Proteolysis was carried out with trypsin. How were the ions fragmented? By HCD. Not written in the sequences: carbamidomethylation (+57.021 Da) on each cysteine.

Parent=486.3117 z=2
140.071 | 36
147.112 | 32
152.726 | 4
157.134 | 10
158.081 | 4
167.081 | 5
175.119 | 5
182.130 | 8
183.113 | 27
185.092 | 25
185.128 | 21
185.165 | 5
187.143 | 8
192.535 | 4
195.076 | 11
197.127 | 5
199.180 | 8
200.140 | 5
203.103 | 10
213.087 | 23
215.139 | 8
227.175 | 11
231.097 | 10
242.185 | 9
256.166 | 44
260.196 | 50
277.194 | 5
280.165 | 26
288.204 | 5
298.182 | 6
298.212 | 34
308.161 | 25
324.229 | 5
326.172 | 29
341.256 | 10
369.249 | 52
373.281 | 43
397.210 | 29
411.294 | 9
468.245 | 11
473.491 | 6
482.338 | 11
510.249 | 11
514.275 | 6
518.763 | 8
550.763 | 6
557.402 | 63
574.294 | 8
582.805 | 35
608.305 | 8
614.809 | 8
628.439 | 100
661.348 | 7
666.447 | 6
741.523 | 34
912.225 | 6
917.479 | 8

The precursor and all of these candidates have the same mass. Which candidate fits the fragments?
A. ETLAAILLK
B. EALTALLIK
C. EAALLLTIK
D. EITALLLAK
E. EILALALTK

Answer: A
How many b and y ions match? 7 for A, 4 for B, 2 for C, 3 for D and 1 for E.

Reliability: 99%
Matched peaks: 147.112 is y1, 157.134 is internal-LA-CO, 185.128 is internal-LA, 187.143 is internal-TL-CO, 197.127 is internal-TL-H2O, 199.180 is internal-IL-CO, 203.103 is a2, 213.087 is b2-H2O, 215.139 is internal-TL, 227.175 is internal-IL, 231.097 is b2, 242.185 is y2-H2O, 256.166 is internal-LAA, 260.196 is y2, 298.212 is internal-AIL, 326.172 is b3-H2O, 369.249 is internal-LAAI, 373.281 is y3, 397.210 is b4-H2O, 411.294 is internal-AILL, 468.245 is b5-H2O, 557.402 is y5, 628.439 is y6, 741.523 is y7